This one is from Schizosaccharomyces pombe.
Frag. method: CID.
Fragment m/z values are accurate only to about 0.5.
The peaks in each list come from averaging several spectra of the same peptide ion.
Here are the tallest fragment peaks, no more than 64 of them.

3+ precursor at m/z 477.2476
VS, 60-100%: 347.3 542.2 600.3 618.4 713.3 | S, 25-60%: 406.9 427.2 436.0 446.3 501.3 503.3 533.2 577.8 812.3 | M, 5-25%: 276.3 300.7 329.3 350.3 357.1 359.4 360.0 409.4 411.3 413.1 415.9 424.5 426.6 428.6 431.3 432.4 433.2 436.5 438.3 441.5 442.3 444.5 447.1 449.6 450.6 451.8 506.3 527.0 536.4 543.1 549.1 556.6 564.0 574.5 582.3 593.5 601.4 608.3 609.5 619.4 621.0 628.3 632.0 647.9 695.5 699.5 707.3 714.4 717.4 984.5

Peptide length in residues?
It contains 14 residues.

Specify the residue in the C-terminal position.
R = arginine.

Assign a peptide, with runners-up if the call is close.
AGQDEVIVDGVATR - confident

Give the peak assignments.
y2+ 276.3; y3+ 347.3; y7++ 359.4; b8++ 406.9; y8++ 415.9; y4+ 446.3; y4+ 13C 447.1; b5+ 501.3; y5+ 503.3; b11-H2O++ 533.2; b11++ 542.2; b12++ 577.8; b6-H2O+ 582.3; b6+ 600.3; b6+ 13C 601.4; y6+ 618.4; y6+ 13C 619.4; b13++ 628.3; b7+ 713.3; b7+ 13C 714.4; y7+ 717.4; b10+ 984.5

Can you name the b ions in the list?
b5, b6, b7, b8, b10, b11, b12 and b13.

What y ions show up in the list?
y2, y3, y4, y5, y6, y7 and y8.